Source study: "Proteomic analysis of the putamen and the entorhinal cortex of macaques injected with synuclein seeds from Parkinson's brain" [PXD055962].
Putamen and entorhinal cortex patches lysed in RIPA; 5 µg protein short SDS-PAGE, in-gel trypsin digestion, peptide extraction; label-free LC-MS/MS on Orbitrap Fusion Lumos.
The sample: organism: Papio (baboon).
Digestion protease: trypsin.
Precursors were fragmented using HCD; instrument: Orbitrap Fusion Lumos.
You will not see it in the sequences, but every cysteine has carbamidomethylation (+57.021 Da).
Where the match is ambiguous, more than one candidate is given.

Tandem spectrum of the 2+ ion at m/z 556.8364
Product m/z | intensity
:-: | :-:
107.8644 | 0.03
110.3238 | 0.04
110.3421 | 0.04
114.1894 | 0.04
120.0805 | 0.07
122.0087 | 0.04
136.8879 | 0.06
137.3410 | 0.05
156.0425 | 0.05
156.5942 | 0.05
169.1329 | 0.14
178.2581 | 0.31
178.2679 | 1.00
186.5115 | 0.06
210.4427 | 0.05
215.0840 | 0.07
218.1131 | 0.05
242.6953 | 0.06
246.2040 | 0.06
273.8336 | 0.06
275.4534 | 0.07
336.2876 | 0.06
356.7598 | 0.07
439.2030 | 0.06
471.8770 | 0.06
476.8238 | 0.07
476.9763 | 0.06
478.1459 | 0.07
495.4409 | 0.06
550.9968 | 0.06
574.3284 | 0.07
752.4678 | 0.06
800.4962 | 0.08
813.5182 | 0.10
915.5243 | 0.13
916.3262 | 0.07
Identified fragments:
574.3284  y4
800.4962  y6
Match: AAAVLLRWGR
Assignment confidence: 50%
Neutral mass: 1111.658 Da